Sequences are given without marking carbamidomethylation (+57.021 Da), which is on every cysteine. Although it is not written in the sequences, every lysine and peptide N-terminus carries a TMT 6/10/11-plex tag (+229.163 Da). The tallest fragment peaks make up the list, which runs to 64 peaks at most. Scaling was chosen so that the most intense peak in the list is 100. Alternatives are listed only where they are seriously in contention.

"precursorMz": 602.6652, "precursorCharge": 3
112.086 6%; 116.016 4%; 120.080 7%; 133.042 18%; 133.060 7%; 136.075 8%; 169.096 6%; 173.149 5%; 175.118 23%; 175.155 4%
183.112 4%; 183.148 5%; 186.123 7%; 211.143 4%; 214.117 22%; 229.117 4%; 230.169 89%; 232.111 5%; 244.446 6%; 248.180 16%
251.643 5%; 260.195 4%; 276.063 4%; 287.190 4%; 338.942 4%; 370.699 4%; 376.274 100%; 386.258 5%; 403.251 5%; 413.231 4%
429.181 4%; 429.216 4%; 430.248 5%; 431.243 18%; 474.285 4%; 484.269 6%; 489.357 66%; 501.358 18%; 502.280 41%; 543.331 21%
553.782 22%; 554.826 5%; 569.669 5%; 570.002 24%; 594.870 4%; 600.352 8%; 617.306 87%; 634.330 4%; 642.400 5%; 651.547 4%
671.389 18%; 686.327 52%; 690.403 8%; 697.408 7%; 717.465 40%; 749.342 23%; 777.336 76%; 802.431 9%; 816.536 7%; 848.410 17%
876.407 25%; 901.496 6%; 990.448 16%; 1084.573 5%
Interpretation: NSADCVNVDLLK
Assignment confidence: 99%
Modifications: only the fixed ones | Molecular formula: C71[13C]8H134N18[15N]2O25S | Calculated mass: 1804.9759 Da | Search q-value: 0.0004 | Organism: Chlamydomonas reinhardtii | Observed mass: 1804.974 Da
Ions assigned:
112.086 6% n/a; 116.016 4% n/a; 120.080 7% n/a; 133.042 18% imm(C(cam)); 133.060 7% n/a; 136.075 8% n/a; 169.096 6% n/a; 173.149 5% n/a; 175.118 23% n/a; 175.155 4% n/a
183.112 4% n/a; 183.148 5% n/a; 186.123 7% internal VN-CO; 211.143 4% n/a; 214.117 22% internal VN; 229.117 4% internal DL; 230.169 89% tag ion; 232.111 5% n/a; 244.446 6% n/a; 248.180 16% n/a
251.643 5% n/a; 260.195 4% n/a; 276.063 4% internal DC; 287.190 4% n/a; 338.942 4% n/a; 370.699 4% n/a; 376.274 100% y1; 386.258 5% n/a; 403.251 5% a2; 413.231 4% b2-H2O
429.181 4% n/a; 429.216 4% n/a; 430.248 5% n/a; 431.243 18% b2; 474.285 4% a3; 484.269 6% b3-H2O; 489.357 66% y2; 501.358 18% n/a; 502.280 41% b3; 543.331 21% n/a
553.782 22% n/a; 554.826 5% n/a; 569.669 5% n/a; 570.002 24% n/a; 594.870 4% n/a; 600.352 8% n/a; 617.306 87% b4; 634.330 4% n/a; 642.400 5% n/a; 651.547 4% n/a
671.389 18% n/a; 686.327 52% n/a; 690.403 8% n/a; 697.408 7% n/a; 717.465 40% y4; 749.342 23% a5; 777.336 76% b5; 802.431 9% n/a; 816.536 7% y5; 848.410 17% a6
876.407 25% b6; 901.496 6% n/a; 990.448 16% b7; 1084.573 5% n/a

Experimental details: The sample analysed here came from Chlamydomonas reinhardtii. The proteins underwent trypsin digestion. Peptides were fragmented with HCD.